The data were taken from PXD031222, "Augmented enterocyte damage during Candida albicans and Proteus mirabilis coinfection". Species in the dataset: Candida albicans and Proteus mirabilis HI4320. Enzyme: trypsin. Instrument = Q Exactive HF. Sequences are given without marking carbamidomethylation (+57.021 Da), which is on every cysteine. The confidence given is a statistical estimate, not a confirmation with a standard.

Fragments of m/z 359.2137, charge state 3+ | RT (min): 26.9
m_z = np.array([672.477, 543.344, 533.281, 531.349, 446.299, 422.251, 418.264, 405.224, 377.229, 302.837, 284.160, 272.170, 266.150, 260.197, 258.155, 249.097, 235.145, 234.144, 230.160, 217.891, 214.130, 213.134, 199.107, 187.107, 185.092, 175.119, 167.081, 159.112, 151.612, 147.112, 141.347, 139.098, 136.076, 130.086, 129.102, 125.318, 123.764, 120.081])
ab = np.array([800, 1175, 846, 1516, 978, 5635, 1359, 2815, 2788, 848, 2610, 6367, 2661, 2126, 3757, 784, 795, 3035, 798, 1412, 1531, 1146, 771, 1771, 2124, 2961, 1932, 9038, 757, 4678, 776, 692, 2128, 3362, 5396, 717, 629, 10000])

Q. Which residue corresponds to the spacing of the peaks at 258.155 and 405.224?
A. Subtraction gives 147.069, which matches the residue mass of phenylalanine (F) (147.068).

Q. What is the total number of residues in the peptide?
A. 9 residues.

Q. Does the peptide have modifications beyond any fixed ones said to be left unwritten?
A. No, none to report.

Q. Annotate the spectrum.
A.
y1 +K	147.112
y2 +L	260.197
y4 +SV	446.299
y5 +P	543.344
b2 +RT	258.155
b3 +F	405.224
b4 +Q	533.281
y1-H2O	129.102
y1-NH3	130.086
a2	230.160
a3	377.229
internal PSV-H2O	266.150
internal PSV	284.160
immonium F	120.081

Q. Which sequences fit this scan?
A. RTFQPSVLK (confidence 99%)

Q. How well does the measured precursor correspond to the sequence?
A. The m/z calculates to 359.2135, so the error is +0.6 ppm.

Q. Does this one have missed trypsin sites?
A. The peptide has 1, after R1.